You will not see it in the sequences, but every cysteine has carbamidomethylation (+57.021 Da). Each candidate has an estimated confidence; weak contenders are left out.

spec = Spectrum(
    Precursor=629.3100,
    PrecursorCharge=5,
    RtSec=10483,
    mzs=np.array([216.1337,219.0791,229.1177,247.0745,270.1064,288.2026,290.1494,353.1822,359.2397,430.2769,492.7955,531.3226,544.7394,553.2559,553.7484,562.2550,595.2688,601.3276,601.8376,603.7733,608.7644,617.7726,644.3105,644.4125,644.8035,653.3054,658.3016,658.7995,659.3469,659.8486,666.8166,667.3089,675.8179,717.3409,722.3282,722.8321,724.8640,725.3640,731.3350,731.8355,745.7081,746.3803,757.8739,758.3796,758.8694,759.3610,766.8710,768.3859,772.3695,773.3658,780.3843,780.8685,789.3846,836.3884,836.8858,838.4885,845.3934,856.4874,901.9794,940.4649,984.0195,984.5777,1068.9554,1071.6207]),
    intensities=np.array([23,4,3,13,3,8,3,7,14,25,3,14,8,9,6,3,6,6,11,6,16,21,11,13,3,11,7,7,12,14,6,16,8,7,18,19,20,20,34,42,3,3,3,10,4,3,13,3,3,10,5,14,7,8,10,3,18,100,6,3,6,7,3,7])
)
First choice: [+43.0058]-ELQAQLQEQQVQVEMDMSKPDLTAALR
Estimated probability: 0.90
Runners-up: none in contention
Modifications: carbamylation on the N-terminus | Calculated monoisotopic mass: 3141.5434 Da | Intensity explained: 40% | Bonds covered: 12 of 26 | Source protein: Desmin (DES, P17661) | Residues: 249-275 | Precursor neutral mass: 3141.514 Da
Interpreted peaks: 856.4874 (y8); 430.2769 (y4); 725.3640 (y13 2+ isotope); 724.8640 (y13 2+); 780.8685 (y14-NH3 2+); 359.2397 (y3); 659.8486 (y12 2+ isotope); 531.3226 (y5); 644.4125 (y6); 659.3469 (y12 2+); 601.8376 (y11 2+); 288.2026 (y2); 789.3846 (y14 2+); 984.5777 (y9); 1071.6207 (y10); 780.3843 (y14-H2O 2+); 492.7955 (y9 2+)

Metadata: Sample species: Homo sapiens. Recorded for this sample: material: saphenous vein tissue; clinical group: varicose vein; extract: 4 M guanidine hydrochloride extract. The proteins had been digested by trypsin. The fragmentation method was HCD.